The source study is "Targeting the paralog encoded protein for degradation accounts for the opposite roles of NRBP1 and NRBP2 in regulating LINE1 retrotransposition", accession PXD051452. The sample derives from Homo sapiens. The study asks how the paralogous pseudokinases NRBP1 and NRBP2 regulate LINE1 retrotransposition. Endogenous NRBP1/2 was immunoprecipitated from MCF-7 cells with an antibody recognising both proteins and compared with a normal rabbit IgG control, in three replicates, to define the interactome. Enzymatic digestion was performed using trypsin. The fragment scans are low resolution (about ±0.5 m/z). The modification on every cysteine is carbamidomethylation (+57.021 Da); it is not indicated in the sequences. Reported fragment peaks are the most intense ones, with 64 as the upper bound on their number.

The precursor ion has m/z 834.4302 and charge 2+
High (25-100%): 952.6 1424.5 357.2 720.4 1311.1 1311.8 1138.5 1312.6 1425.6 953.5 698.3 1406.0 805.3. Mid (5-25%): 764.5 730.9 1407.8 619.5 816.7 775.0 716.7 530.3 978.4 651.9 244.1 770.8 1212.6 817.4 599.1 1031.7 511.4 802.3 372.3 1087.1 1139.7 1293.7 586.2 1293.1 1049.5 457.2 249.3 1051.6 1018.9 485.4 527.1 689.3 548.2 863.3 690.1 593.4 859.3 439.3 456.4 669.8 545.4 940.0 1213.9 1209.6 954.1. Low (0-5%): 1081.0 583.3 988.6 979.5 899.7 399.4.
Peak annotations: -
Candidates: unknown